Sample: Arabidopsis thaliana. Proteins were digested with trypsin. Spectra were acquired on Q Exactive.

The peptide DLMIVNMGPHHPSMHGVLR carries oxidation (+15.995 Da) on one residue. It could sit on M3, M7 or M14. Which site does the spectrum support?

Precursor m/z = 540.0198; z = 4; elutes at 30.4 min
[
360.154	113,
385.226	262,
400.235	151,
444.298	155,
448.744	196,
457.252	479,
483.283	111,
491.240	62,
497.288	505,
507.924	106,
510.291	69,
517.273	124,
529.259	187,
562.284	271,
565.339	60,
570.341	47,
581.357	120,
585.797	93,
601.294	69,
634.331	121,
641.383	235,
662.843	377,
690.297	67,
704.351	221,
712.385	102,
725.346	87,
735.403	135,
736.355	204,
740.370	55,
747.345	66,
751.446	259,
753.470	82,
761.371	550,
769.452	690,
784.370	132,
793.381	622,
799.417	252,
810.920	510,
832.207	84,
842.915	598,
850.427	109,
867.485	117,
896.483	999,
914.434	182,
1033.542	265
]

A modification at M7 accounts for y15³⁺ at 562.284, y14²⁺ at 793.381 and y15²⁺ at 842.915, whereas one at M3 does not. Fits M7, not M14: y12²⁺ at 662.843, y8 at 896.483 and y9 at 1033.542. With the modification at M7, the peptide reads DLMIVNM[Oxidation]GPHHPSMHGVLR.

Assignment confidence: 0.99
Peak labels: 896.483 y8, 793.381 y14²⁺, 842.915 y15²⁺, 810.920 y15-CH4SO²⁺, 662.843 y12²⁺, 562.284 y15³⁺, 1033.542 y9, 799.417 y7, 736.355 y13²⁺, 448.744 y8²⁺, 529.259 y14³⁺, 444.298 y4, 784.370 y14-H2O²⁺, 517.273 y9²⁺, 634.331 y11²⁺, 581.357 y5, 360.154 b3, 712.385 y6, 585.797 y10²⁺, 491.240 y13³⁺